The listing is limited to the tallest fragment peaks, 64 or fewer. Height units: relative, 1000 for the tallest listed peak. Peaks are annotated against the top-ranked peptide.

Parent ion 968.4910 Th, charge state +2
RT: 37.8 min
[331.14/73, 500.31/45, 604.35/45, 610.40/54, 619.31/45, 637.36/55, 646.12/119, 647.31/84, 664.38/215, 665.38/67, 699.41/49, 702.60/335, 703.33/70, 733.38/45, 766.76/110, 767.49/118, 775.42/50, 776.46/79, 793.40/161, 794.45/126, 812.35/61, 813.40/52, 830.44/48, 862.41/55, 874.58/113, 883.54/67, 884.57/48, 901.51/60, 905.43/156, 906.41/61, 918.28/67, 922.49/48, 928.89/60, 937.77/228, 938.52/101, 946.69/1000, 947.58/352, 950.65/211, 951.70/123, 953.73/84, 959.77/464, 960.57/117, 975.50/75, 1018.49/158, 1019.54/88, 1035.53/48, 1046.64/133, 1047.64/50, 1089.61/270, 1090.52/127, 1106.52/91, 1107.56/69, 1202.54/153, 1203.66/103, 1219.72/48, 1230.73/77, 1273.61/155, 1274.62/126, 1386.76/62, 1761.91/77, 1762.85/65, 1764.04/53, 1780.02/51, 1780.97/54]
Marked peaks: y2 (331.14); y5 (664.38); y6 (793.40); y7 (922.49); y8 (1035.53); y9 (1106.52); y10 (1219.72); y10 2+ (610.40); y12 2+ (702.60); y13 2+ (766.76); y15 2+ (874.58); y16 2+ (918.28); b8 (830.44); b9 (901.51); b16 (1761.91); y4-NH3 (500.31); y6-H2O (775.42); y6-NH3 (776.46); y7-NH3 (905.43); y8-NH3 (1018.49); y9-NH3 (1089.61); y10-NH3 (1202.54); y11-NH3 (1273.61); y12-NH3 (1386.76); b7-H2O (699.41); b8-H2O (812.35); b9-H2O (883.54); b6 or y11 2+ (646.12); precursor-H2O 2+ (959.77); y5 isotope (665.38); y7-NH3 isotope (906.41); y8-NH3 isotope (1019.54); y9-NH3 isotope (1090.52); y9 isotope (1107.56); y10-NH3 isotope (1203.66); y11-NH3 isotope (1274.62); b16 isotope (1762.85)
Potential peptides:
  TSTNELALAIEEFGERR (confidence 0.99)
PTMs: none
Theoretical neutral mass: 1934.9698 Da
Share of listed intensity explained: 54%
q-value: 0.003
Neutral mass: 1934.967 Da

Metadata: The sample derives from Mycobacterium tuberculosis variant bovis BCG. Sample details: strain: BCG; material: membrane vesicles; extract: SDS-PAGE in-gel tryptic digest. Digestion enzyme: trypsin. Acquired on LTQ Orbitrap Velos Pro. MS2 resolution: low (0.5 m/z tolerance).